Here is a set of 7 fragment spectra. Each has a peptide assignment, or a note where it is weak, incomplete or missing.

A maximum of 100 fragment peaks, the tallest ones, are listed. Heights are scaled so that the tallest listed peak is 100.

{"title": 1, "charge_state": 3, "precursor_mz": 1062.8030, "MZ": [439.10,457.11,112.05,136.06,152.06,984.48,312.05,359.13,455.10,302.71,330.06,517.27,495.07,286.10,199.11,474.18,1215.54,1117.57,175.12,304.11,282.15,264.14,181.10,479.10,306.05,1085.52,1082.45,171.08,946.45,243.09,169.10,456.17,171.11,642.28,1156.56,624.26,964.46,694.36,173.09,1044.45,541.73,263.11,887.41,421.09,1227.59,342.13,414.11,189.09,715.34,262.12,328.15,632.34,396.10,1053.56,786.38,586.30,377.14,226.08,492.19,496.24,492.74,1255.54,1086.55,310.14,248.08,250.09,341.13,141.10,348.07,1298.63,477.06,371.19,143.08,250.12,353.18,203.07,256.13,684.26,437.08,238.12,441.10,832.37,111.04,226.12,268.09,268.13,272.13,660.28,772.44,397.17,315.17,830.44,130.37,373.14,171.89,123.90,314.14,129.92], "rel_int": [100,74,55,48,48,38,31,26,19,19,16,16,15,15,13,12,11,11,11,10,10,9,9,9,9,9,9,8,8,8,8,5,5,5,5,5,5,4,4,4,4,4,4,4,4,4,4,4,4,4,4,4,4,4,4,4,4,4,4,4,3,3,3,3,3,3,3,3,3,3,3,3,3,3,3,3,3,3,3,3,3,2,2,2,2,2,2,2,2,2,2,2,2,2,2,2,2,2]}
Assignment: STDSTPAPTESTTSQPTTAAATPTAES[Phospho]GPSTR (prob. 98%)
From protein: Myb-like domain-containing protein (NCU07543, Q7S305); Protein's organism: Neurospora crassa; Neutral mass: 3185.387 Da
Matched peaks: 984.48 is y10-H3PO4 | 517.27 is y5 | 286.10 is b3-H2O | 474.18 is b5-H2O | 1215.54 is y24²⁺ | 175.12 is y1 | 304.11 is b3 | 1085.52 is y11-H3PO4 | 1082.45 is y10 | 171.08 is b2-H2O | 642.28 is b7-H2O | 1156.56 is y12-H3PO4 | 541.73 is y10²⁺ | 1227.59 is y13-H3PO4 | 189.09 is b2 | 715.34 is y7-H3PO4 | 328.15 is int(PTE) | 786.38 is y8-H3PO4 | 586.30 is y6-H3PO4 | 492.19 is b5 | 496.24 is int(PAPTE) | 492.74 is y10-H3PO4²⁺ | 1255.54 is y25-NH3²⁺ | 310.14 is int(PTE-H2O) | 1298.63 is y14-H3PO4 | 371.19 is int(PTTA) | 660.28 is b7 | 373.14 is b4-H2O

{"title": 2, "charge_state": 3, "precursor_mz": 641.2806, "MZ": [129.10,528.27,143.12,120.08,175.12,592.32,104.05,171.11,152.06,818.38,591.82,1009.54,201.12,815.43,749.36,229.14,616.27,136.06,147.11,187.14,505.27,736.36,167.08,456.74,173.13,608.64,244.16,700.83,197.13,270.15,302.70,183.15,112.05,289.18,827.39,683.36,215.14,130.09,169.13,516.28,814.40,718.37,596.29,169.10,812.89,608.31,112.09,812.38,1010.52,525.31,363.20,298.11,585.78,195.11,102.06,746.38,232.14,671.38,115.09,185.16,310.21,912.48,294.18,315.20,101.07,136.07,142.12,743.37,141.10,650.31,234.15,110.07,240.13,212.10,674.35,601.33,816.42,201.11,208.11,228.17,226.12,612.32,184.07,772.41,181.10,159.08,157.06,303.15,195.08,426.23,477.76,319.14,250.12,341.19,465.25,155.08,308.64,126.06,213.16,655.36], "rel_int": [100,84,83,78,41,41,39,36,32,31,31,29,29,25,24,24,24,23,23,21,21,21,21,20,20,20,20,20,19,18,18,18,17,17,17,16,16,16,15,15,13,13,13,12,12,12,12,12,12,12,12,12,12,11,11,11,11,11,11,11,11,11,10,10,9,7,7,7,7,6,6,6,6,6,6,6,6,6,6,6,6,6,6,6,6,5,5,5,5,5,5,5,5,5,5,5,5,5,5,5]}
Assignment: AVSS[Phospho]PTEDYRPFESTR (prob. 80%) or AVS[Phospho]SPTEDYRPFESTR (prob. 20%)
The fragments leave the site open.
From protein: Protein kinase domain-containing protein (NCU07513, Q7S0A9); Protein's organism: Neurospora crassa; Neutral mass: 1920.820 Da
Matched peaks, assuming the first: 528.27 is y8²⁺ | 143.12 is a2 | 120.08 is imm. F | 175.12 is y1 | 171.11 is b2 | 749.36 is y12²⁺ | 736.36 is y6 | 700.83 is y11²⁺ | 827.39 is y14-H3PO4²⁺ | 112.09 is imm. R-NH3 | 363.20 is y3 | 585.78 is y9²⁺ | 102.06 is imm. E | 136.07 is imm. Y | 650.31 is y10²⁺ | 240.13 is b3-H2O

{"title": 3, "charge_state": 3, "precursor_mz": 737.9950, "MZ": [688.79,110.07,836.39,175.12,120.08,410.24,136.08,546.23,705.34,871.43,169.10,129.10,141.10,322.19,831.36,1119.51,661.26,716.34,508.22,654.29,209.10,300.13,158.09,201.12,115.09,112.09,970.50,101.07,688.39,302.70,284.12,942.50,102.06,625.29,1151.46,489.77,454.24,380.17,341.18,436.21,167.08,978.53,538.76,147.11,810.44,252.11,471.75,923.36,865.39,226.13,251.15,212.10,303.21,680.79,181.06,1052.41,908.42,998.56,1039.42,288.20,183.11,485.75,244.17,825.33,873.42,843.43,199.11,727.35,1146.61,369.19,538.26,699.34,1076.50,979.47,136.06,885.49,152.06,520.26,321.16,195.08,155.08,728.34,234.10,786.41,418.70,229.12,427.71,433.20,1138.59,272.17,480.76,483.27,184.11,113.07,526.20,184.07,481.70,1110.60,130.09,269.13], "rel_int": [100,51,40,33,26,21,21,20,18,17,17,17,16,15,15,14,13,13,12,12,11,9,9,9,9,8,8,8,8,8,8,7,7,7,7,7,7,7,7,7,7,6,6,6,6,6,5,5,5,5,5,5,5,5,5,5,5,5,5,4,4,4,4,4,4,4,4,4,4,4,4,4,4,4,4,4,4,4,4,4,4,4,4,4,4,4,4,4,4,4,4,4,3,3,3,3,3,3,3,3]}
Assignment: QSFDT[Phospho]LAHIPADPNSSEFR (prob. 45%) or QS[Phospho]FDTLAHIPADPNSSEFR (prob. 45%)
The fragments leave the site open.
From protein: Uncharacterized protein (NCU09723, Q7S2Q3); Protein's organism: Neurospora crassa; Neutral mass: 2210.963 Da
Matched peaks, assuming the first: 688.79 is b12²⁺ | 110.07 is imm. H | 836.39 is y7 | 175.12 is y1 | 120.08 is imm. F | 705.34 is precursor-H3PO4³⁺ | 322.19 is y2 | 1119.51 is y10 | 158.09 is y1-NH3 | 112.09 is imm. R-NH3 | 101.07 is a1 | 284.12 is int(PAD) | 102.06 is imm. E | 625.29 is y5 | 538.26 is y4 | 418.70 is y7²⁺ | 481.70 is b8-H2O²⁺

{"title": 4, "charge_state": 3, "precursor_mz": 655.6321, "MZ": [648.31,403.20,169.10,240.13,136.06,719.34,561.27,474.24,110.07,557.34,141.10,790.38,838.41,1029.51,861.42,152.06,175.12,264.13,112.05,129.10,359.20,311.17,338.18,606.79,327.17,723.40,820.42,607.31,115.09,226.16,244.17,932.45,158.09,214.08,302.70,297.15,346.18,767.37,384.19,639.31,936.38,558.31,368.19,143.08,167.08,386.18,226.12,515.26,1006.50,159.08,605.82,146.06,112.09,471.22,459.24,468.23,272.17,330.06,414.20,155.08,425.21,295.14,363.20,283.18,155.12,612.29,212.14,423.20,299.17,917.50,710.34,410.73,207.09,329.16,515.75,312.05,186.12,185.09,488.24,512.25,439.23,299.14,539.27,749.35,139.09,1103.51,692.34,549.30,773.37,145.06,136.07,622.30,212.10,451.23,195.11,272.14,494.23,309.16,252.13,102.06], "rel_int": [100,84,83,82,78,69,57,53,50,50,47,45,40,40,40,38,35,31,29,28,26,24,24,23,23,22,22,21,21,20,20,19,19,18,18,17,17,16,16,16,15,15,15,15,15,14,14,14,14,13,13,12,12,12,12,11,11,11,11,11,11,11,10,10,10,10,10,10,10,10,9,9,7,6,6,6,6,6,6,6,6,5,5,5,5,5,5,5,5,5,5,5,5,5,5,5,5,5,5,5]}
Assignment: SGS[Phospho]ISGPAAGAPAAAASSAGGGGR (prob. 50%) or S[Phospho]GSISGPAAGAPAAAASSAGGGGR (prob. 25%) or SGSIS[Phospho]GPAAGAPAAAASSAGGGGR (prob. 25%)
The fragments leave the site open.
From protein: Mediator of RNA polymerase II transcription subunit 4 (MED4, Q7SA34); Protein's organism: Neurospora crassa; Neutral mass: 1963.874 Da
Matched peaks, assuming the first: 648.31 is y8 | 403.20 is y5 | 169.10 is int(PA) | 240.13 is int(PAA) | 719.34 is y9 | 561.27 is y7 | 474.24 is y6 | 141.10 is int(PA-CO) | 790.38 is y10 | 838.41 is b11-H3PO4 | 1029.51 is y13 | 861.42 is y11 | 175.12 is y1 | 311.17 is int(APAA) | 327.17 is b4-H3PO4 | 115.09 is int(AA-CO) | 932.45 is y12 | 158.09 is y1-NH3 | 214.08 is b3-H3PO4 | 297.15 is int(GPAA) | 346.18 is y4 | 767.37 is b10-H3PO4 | 639.31 is b8-H3PO4 | 936.38 is b11 | 368.19 is int(PAAGA) | 143.08 is int(AA) | 386.18 is y5-NH3 | 226.12 is int(GPA) | 515.26 is y13²⁺ | 1006.50 is b13-H3PO4 | 159.08 is int(AS) | 112.09 is imm. R-NH3 | 471.22 is b6-H3PO4 | 414.20 is b5-H3PO4 | 155.08 is int(GP) | 710.34 is b9-H3PO4 | 329.16 is y4-NH3 | 145.06 is b2 | 272.14 is y3-NH3

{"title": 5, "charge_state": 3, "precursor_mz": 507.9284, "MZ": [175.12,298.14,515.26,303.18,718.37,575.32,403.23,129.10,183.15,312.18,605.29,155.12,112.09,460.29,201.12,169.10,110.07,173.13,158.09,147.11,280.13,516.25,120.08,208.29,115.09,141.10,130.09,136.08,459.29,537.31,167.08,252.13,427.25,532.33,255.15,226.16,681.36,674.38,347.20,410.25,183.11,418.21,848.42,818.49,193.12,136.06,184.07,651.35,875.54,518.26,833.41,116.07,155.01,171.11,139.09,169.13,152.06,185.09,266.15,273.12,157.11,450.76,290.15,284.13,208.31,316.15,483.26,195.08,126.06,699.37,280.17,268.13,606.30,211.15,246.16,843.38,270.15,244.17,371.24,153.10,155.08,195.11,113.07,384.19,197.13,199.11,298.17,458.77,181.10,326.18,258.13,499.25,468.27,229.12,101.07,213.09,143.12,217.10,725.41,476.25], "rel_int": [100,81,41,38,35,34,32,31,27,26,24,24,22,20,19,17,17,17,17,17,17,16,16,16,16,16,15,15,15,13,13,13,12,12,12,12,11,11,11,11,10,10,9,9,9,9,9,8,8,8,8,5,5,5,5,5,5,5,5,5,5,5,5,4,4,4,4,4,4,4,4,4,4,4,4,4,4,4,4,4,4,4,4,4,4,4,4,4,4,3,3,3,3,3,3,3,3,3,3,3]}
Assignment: VPTANVS[Phospho]VVDLTAR (prob. 99%)
From protein: Glyceraldehyde-3-phosphate dehydrogenase (gpd-1, P54118); Protein's organism: Neurospora crassa; Neutral mass: 1520.763 Da
Matched peaks: 175.12 is y1 | 575.32 is y5 | 112.09 is imm. R-NH3 | 460.29 is y4 | 158.09 is y1-NH3 | 674.38 is y6 | 347.20 is y3 | 169.13 is a2 | 157.11 is y1-H2O | 483.26 is b5 | 280.17 is b3-H2O | 246.16 is y2 | 197.13 is b2 | 298.17 is b3

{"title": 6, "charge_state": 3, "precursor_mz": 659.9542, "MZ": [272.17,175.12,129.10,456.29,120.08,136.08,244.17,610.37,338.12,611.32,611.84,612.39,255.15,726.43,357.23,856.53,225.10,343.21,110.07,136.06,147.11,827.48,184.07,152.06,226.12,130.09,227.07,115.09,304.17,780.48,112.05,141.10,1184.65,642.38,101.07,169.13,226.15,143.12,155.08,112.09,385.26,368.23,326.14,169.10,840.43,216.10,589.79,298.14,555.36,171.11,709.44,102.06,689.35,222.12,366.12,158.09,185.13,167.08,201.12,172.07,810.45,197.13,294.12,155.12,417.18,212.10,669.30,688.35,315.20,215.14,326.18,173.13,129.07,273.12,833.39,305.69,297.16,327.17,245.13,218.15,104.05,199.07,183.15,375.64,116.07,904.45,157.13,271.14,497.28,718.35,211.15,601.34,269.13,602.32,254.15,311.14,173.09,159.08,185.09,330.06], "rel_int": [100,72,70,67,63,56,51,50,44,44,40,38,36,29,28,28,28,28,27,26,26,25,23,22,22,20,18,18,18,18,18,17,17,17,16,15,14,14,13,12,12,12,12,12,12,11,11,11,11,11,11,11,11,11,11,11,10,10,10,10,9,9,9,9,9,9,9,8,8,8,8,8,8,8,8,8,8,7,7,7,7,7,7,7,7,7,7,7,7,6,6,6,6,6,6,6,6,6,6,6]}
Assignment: SHS[Phospho]STSFS[Phospho]GLTNGVLAPR (prob. 25%) or SHS[Phospho]STS[Phospho]FSGLTNGVLAPR (prob. 15%) or SHS[Phospho]S[Phospho]TSFSGLTNGVLAPR (prob. 10%) or SHSS[Phospho]TSFS[Phospho]GLTNGVLAPR (prob. 10%)
The fragments leave the site open.
Neutral mass: 1976.841 Da
Matched peaks, assuming the first: 272.17 is y2 | 175.12 is y1 | 456.29 is y4 | 120.08 is imm. F | 612.39 is y6 | 255.15 is y2-NH3 | 726.43 is y7 | 225.10 is b2 | 343.21 is y3 | 110.07 is imm. H | 827.48 is y8 | 112.09 is imm. R-NH3 | 555.36 is y5 | 158.09 is y1-NH3 | 810.45 is y8-NH3 | 294.12 is b3-H3PO4 | 326.18 is y3-NH3 | 273.12 is int(TNG) | 271.14 is int(NGV)

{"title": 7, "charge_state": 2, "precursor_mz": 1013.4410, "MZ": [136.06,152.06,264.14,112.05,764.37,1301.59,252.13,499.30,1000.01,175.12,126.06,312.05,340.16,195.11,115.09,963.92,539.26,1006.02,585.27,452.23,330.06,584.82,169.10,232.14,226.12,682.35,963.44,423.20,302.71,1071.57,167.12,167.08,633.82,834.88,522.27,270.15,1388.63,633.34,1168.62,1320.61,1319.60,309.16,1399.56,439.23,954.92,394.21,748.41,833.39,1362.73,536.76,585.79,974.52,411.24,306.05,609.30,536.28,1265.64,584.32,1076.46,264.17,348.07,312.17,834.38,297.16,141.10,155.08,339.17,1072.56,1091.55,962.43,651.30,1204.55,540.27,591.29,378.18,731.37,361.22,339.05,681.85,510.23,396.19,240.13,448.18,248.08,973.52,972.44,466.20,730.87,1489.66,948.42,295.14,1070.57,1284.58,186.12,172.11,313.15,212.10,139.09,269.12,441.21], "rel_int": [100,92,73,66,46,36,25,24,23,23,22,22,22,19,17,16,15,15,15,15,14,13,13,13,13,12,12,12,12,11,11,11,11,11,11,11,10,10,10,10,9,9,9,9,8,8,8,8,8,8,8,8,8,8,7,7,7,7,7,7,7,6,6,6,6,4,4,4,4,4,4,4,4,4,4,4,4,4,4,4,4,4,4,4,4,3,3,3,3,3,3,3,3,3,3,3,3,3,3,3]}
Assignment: VGGGPATSPGANES[Phospho]PQSGYGR (prob. 99%)
From protein: F-box domain-containing protein (NCU06688, Q1K747); Protein's organism: Neurospora crassa; Neutral mass: 2024.867 Da
Matched peaks: 764.37 is y7 | 1301.59 is y13-H3PO4 | 175.12 is y1 | 539.26 is y5 | 452.23 is y4 | 232.14 is y2 | 522.27 is b7-H2O | 1388.63 is y14-H3PO4 | 1399.56 is y13 | 439.23 is b6 | 833.39 is y8-H3PO4 | 411.24 is a6 | 609.30 is b8-H2O | 962.43 is y9-H3PO4 | 651.30 is y13-H3PO4²⁺ | 540.27 is b7 | 378.18 is y3-NH3 | 1489.66 is y15-H3PO4 | 186.12 is a3 | 139.09 is b2-H2O

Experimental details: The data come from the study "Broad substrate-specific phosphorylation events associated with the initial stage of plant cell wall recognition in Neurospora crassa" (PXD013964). Taxonomy: Neurospora crassa. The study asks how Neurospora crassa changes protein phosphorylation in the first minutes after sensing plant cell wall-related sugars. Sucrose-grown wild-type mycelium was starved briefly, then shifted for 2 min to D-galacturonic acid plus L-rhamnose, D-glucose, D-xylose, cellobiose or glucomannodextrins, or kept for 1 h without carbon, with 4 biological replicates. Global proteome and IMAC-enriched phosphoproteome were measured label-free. The enzyme used for digestion was trypsin. MS/MS acquired on Q Exactive.